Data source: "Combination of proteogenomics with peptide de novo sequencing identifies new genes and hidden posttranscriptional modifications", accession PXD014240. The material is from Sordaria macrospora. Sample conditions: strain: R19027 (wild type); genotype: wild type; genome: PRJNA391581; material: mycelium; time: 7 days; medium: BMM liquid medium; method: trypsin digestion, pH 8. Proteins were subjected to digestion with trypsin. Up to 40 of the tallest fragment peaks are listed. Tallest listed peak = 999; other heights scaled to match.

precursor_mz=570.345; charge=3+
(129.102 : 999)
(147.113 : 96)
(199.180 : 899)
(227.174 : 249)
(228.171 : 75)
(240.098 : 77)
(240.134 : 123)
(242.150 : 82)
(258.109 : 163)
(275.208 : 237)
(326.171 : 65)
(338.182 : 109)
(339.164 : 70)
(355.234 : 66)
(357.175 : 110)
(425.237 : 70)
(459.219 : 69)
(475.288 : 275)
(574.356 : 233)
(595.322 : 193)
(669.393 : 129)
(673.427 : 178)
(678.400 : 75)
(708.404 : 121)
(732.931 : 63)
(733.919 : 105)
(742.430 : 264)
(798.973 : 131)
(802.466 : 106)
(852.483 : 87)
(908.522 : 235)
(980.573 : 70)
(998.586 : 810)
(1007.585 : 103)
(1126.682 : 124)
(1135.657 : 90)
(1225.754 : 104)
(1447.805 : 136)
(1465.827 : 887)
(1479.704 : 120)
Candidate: LLQEVKPVEVVAEKK - 99%
Theoretical neutral mass: 1708.0135 Da; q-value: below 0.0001; Precursor neutral mass: 1708.013 Da; Peptide ends: one end was not made by the enzyme; Residues whose order the peaks leave open: P7-V8, A12-E13
Peak annotations: y1 +K at 147.11 | y2 +K at 275.21 | y4 +AE at 475.29 | y5 +V at 574.36 | y6 +V at 673.43 | y7 +E at 802.47 | y9 +PV at 998.59 | y10 +K at 1126.68 | y11 +V at 1225.75 | b2 +LL at 227.17 | b3 +Q at 355.23 | y1-18 at 129.10 | y9-18 at 980.57 | y12-17^2 at 669.39 | y13-17 at 1465.83 | y13-18^2 at 732.93 | a2 at 199.18 | VK internal at 228.17 | QE-18 internal at 240.10 | LQ internal at 242.15 | QE internal at 258.11 | PVE internal at 326.17 | QEV-18 internal at 339.16 | QEV internal at 357.18 | PVEV internal at 425.24